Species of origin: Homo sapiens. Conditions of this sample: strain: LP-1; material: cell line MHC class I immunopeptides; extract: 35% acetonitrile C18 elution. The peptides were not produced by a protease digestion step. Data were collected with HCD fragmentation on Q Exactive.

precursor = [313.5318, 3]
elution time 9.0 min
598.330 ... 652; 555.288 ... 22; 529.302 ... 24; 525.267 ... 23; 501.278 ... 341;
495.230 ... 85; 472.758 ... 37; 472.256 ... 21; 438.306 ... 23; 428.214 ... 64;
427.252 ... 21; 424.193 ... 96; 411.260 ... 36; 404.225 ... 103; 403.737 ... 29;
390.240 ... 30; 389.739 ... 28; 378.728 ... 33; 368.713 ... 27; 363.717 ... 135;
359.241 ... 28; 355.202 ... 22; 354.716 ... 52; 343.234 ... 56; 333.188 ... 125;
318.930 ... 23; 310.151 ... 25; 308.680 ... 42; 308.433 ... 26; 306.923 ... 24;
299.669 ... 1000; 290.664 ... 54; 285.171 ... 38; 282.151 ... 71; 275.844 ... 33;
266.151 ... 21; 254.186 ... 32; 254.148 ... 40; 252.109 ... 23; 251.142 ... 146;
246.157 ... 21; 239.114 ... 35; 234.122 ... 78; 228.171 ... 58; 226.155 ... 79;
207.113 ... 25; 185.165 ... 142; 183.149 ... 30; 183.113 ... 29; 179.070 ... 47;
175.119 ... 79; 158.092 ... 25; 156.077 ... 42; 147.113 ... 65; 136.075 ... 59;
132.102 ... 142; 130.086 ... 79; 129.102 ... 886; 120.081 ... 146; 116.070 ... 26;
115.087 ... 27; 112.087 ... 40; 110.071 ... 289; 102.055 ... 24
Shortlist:
1) IVKPPASAR [0.99]
Precursor mass error: +2.8 ppm | Share of listed intensity explained: 50% | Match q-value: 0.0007 | Observed mass: 937.574 Da
Fragment ions:
175.119	y1
246.157	y2
333.188	y3
404.225	y4
501.278	y5
251.142	y5^2
598.330	y6
299.669	y6^2
363.717	y7^2
438.306	b4
158.092	y1-17
290.664	y6-18^2
355.202	y7-17^2
185.165	a2
226.155	KP internal
228.171	VK internal
266.151	PPA internal
112.087	R-17 immonium